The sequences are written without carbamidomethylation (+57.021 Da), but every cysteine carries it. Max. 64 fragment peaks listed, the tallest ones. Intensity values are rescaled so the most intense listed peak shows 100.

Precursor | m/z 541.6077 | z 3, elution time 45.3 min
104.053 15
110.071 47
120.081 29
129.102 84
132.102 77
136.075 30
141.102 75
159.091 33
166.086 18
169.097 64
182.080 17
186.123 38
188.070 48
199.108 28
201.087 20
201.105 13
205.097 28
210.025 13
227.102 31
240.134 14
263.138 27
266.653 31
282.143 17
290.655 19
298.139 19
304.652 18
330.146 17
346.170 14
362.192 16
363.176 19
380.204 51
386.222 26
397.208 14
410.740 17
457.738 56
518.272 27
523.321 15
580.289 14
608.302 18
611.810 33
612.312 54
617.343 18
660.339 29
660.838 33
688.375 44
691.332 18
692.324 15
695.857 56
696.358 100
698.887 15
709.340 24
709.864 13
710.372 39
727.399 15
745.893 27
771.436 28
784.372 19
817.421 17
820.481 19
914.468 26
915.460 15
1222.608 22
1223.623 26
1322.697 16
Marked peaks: 205.097 [y1] | 518.272 [y4] | 617.343 [y5] | 688.375 [y6] | 817.421 [y7] | 914.468 [y8] | 457.738 [y8 2+] | 380.204 [b3] | 608.302 [b5] | 304.652 [b5 2+] | 709.340 [b6] | 709.864 [b13 2+] | 362.192 [b3-H2O] | 363.176 [b3-NH3] | 691.332 [b6-H2O] | 692.324 [b6-NH3] | 346.170 [b6-H2O 2+] | 298.139 [PEA internal] | 330.146 [PMT internal] | 397.208 [PEAV internal] | 104.053 [imm(M)] | 110.071 [imm(H)] | 159.091 [imm(W)]
Peptide: KNHPMTPEAVKANW
Match confidence: 0.99
Not ruled out: none in contention
Chemical formula: C72H111N21O20S
Matched intensity: 30%
Backbone bonds with an ion: 8 of 13
Source protein: Peroxisomal multifunctional enzyme type 2 (HSD17B4, P51659)
Precursor neutral mass: 1621.801 Da
Residues whose order the peaks leave open: K1-H3, P4-M5, K11-N13

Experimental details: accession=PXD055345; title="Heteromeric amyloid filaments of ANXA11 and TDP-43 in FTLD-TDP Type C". The sample was prepared from Homo sapiens. Recorded for this sample: material: prefrontal cortex, sarkosyl-insoluble filament extract; clinical group: FTLD-TDP type C; extract: sarkosyl-insoluble, chymotrypsin digest; fraction: 1. Enzymatic digestion was performed using chymotrypsin. Fragmentation by HCD; spectra measured on Q Exactive Plus.